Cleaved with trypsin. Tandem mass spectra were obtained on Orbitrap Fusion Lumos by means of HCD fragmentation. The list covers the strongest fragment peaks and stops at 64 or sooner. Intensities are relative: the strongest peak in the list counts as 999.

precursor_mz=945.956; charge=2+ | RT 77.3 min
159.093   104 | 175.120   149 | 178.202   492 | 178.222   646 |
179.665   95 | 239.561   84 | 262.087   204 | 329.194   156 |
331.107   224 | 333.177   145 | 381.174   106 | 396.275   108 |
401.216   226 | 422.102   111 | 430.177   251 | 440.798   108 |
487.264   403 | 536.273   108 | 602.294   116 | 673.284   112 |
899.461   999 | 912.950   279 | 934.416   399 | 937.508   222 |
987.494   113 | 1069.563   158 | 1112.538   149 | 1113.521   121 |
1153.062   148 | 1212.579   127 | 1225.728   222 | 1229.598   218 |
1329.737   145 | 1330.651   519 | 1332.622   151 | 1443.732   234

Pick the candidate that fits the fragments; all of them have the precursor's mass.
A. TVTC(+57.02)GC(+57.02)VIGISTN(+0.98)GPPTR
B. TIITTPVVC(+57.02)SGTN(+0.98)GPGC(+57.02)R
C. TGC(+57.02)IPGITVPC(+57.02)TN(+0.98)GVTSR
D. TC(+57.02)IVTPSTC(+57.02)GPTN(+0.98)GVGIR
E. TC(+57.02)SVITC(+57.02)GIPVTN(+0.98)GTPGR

It is E, TC(+57.02)SVITC(+57.02)GIPVTN(+0.98)GTPGR. Matched b and y ion counts: 1 for A, 1 for B, 2 for C, 2 for D and 10 for E.

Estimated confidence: very high
Assignments:
- 175.120: y1
- 262.087: b2
- 329.194: y3
- 331.107: b3-H2O
- 430.177: b4-H2O
- 487.264: y5
- 602.294: y6
- 899.461: y9
- 1069.563: y11
- 1212.579: y12-NH3
- 1229.598: y12
- 1330.651: y13
- 1443.732: y14